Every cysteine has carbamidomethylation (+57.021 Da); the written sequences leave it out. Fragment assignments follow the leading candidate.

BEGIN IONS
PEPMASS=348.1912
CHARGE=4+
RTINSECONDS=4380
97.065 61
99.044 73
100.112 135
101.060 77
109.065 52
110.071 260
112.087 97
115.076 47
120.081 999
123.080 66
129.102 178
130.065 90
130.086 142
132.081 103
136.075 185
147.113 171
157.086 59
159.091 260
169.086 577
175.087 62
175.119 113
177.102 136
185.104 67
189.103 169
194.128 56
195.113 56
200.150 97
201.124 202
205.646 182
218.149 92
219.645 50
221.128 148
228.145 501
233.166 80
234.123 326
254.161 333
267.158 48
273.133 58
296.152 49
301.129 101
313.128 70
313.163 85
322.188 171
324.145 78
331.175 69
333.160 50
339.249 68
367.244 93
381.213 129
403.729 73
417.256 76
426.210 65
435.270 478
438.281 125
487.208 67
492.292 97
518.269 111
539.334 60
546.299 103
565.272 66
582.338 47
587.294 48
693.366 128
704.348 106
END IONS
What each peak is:
147.113 y1
218.149 y2
381.213 y3
518.269 y4
704.348 y5
426.210 y6 2+
254.161 b2
367.244 b3
438.281 b4
219.645 b4 2+
539.334 b5
129.102 y1-H2O
130.086 y1-NH3
201.124 y2-NH3
175.119 b3-H2O 2+
339.249 a3
487.208 int WHY
110.071 imm. H
112.087 imm. R-NH3
120.081 imm. F
136.075 imm. Y
159.091 imm. W
Likeliest peptide: PRLATFWHYAK
Estimated probability: 99%
Mods: none
Chemical formula: C68H96N18O14
Monoisotopic mass: 1388.7353 Da
Cleavages seen: 9 of 10
From protein: ATP synthase F(0) complex subunit g, mitochondrial (Atp5mg, Q9CPQ8)
Order not shown by the fragments: P1-R2

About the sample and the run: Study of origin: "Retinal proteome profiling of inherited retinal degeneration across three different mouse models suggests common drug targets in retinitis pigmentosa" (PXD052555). organism=Mus musculus. Experimental condition: material: retina; genotype: wild type; health: healthy; time: postnatal day 38; setting: dark rearing to postnatal day 28, then cyclic light rearing for 9 days; sex: female. The enzyme used for digestion was trypsin. MS instrument: Q Exactive | fragmentation: HCD.